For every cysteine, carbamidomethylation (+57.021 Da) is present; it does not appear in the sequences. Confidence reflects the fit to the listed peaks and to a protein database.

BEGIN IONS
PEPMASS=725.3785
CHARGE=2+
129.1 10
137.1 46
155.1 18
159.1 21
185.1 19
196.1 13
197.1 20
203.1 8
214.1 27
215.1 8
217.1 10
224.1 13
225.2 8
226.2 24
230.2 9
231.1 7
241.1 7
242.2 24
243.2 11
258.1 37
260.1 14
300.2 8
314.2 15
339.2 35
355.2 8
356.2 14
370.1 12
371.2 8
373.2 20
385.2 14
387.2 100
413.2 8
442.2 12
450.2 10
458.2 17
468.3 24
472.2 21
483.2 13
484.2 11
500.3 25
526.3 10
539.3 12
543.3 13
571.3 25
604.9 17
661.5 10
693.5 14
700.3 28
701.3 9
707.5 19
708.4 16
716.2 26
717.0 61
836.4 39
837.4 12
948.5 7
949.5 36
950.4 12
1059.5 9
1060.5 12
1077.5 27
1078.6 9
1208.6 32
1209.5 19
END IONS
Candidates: {"QLMQLK[Label:13C(6)15N(2)]EEQER[Label:13C(6)15N(4)]": 0.99}
Molecular formula: C47[13C]12H102N12[15N]6O21S; Share of listed intensity explained: 40%; Bonds covered: 10 of 10; From protein: Differentially expressed in FDCP 6 homolog (DEF6, Q9H4E7); Protein positions: 472-482; Organism: Homo sapiens; Measured neutral mass: 1448.742 Da; Stretches of unproven order: none
Assigned peaks: y6 (836.4), y7 (949.5), y9 (1208.6), y5 (700.3), y8 (1077.5), a2 (214.1), prec-H2O++ (716.2), y4 (571.3), b2 (242.2), b3 (373.2), y1 (185.1), y9 M+1 (1209.5), y9++ (604.9), y2 (314.2), b3-NH3 (356.2), b4-H2O (483.2), b2-H2O (224.1), y8++ (539.3), y3 (442.2), y6 M+1 (837.4), y7 M+1 (950.4), y10++ (661.5), y5 M+1 (701.3), y8 M+1 (1078.6), b3-H2O (355.2)

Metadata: Sampled organism(s): Homo sapiens. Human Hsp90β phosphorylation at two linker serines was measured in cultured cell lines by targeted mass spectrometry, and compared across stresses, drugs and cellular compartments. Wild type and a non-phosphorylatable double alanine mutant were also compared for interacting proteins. Instrument for these spectra: Orbitrap Fusion. Low-resolution MS/MS; allow 0.5 m/z on fragment masses.